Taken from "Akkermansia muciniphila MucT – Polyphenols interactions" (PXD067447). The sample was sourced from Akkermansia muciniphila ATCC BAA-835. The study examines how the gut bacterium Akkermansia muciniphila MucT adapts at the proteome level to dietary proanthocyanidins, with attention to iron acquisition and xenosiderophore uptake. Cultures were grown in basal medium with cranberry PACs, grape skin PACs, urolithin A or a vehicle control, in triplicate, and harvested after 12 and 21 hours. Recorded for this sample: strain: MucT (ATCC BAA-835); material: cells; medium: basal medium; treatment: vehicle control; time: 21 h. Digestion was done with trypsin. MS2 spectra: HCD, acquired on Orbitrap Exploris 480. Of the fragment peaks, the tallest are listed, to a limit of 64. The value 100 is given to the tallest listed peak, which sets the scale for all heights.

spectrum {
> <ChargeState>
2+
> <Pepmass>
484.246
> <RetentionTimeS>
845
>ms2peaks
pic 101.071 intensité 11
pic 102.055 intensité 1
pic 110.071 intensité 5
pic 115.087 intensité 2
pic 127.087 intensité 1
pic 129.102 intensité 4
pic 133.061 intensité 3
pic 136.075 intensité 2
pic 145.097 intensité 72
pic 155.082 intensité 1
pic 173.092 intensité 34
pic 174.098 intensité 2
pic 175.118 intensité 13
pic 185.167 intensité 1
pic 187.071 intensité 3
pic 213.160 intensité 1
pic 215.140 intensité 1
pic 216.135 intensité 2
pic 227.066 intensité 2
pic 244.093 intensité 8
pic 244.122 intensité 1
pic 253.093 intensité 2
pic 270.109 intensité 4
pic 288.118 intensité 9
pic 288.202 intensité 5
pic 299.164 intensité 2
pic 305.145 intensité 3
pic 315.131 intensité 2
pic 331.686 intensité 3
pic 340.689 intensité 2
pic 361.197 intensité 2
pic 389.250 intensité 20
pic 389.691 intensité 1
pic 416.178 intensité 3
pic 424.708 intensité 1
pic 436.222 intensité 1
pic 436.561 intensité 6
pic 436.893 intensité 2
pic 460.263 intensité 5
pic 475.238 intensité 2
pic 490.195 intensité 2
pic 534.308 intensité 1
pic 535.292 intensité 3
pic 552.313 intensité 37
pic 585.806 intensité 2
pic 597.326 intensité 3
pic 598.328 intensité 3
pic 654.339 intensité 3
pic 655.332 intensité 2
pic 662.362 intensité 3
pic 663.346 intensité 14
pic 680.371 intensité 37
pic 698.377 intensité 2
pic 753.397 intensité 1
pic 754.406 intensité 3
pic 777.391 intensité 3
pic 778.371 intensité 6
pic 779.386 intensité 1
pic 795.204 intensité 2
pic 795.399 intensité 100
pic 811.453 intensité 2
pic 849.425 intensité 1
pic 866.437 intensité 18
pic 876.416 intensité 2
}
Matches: {"TADQYTIR": 0.99}
Mods: none
Calculated mass: 966.4771 Da
Matched intensity: 84%
Bonds covered: 7 of 7
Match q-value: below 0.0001
From protein: TonB-dependent receptor (Amuc_0336, B2UMW9)
Location: 121-128
Organism: Akkermansia muciniphila
Measured neutral mass: 966.477 Da
Order taken from the database: none
Fragment annotation:
175.118	y1+
288.202	y2+
389.250	y3+
552.313	y4+
680.371	y5+
340.689	y5++
795.399	y6+
866.437	y7+
173.092	b2+
288.118	b3+
416.178	b4+
534.308	y4-H2O+
662.362	y5-H2O+
663.346	y5-NH3+
331.686	y5-H2O++
777.391	y6-H2O+
778.371	y6-NH3+
389.691	y6-NH3++
155.082	b2-H2O+
270.109	b3-H2O+
145.097	a2+
475.238	precursor-H2O++
187.071	AD internal
215.140	TI internal
244.093	DQ internal
315.131	ADQ internal
101.071	imm(Q)
136.075	imm(Y)
174.098	b2+ M+1